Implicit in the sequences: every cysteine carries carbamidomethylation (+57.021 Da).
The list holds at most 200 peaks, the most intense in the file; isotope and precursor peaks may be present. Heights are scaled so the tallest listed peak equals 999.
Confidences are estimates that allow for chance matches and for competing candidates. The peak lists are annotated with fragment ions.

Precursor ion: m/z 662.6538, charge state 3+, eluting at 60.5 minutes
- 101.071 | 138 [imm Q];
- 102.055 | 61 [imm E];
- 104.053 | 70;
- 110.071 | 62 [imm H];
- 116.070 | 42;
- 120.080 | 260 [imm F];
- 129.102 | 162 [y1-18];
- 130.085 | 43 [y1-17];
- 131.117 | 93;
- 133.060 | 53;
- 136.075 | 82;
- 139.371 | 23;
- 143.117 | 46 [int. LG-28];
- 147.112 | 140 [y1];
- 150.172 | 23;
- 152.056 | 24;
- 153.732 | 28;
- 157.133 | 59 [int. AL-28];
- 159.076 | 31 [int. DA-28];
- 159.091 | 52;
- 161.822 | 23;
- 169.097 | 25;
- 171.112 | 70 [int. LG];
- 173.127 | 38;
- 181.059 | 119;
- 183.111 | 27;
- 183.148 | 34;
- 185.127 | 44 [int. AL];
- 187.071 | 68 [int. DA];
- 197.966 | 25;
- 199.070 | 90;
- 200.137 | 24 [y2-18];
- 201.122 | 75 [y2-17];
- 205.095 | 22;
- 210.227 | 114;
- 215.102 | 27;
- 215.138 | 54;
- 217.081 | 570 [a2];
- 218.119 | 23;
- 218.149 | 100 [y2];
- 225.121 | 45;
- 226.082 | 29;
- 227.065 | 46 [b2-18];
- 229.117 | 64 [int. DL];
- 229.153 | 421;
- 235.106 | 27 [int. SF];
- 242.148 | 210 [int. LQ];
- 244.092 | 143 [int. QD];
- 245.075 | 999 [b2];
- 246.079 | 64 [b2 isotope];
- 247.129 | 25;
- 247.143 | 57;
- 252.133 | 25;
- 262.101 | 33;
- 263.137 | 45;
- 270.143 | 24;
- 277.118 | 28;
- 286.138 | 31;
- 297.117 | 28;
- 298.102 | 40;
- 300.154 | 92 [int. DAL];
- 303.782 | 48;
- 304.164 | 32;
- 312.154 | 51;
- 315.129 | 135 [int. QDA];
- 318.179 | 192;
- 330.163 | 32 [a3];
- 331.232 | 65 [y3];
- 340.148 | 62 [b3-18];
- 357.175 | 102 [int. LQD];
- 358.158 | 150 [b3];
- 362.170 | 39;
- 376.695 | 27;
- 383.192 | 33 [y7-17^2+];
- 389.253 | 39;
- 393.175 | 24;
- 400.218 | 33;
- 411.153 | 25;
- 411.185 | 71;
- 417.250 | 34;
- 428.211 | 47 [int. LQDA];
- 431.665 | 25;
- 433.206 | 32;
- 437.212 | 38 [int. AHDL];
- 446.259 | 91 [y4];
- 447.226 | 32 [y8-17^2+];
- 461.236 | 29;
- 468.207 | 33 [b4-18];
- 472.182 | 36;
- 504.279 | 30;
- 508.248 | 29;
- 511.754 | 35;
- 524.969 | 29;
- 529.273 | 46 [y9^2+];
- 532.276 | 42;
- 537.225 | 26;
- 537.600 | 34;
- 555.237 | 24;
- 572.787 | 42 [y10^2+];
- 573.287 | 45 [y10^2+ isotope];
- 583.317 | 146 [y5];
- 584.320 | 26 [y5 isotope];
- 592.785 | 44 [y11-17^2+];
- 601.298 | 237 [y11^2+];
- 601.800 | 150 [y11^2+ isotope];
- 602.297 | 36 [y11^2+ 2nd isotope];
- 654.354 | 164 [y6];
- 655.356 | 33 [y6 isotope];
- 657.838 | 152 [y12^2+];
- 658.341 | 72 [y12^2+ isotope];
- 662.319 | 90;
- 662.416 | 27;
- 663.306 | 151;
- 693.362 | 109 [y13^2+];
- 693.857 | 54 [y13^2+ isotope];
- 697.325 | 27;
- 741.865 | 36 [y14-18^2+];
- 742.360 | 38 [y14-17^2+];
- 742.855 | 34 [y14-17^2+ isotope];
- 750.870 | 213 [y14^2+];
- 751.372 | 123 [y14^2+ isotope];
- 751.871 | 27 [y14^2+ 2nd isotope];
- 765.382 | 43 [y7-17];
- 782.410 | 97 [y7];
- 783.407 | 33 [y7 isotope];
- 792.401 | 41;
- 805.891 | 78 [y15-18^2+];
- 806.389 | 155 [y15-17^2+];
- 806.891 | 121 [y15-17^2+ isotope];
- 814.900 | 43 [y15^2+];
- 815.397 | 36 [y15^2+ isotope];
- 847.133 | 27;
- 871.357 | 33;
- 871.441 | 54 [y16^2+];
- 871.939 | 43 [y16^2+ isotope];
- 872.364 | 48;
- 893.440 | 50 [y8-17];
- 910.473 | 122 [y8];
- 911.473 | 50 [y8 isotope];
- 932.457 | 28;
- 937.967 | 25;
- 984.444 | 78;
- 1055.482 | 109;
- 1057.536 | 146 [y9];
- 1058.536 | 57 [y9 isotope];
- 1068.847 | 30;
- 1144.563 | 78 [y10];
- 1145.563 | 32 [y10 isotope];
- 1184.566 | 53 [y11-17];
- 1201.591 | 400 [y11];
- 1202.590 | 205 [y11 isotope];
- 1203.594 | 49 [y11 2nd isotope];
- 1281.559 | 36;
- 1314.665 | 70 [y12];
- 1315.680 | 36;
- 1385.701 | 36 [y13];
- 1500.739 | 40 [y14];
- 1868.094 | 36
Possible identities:
1) DELQDALGSFQQAHDLAK: 99%
Elemental formula: C85H132N24O31
Mass error: -4.8 ppm
Bond coverage: 16 of 17
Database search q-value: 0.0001
Source protein: Outer dynein arm-docking complex subunit 4 (LOC116293695, A0A6P8HWR0)
Order not shown by the fragments: D1-E2

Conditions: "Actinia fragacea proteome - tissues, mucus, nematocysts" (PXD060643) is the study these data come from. Material from Actinia fragacea was analysed. The sample: extract: SDT buffer protein extract, trypsin digest. Enzymatic digestion was performed using trypsin. Setup: Q Exactive HF, HCD.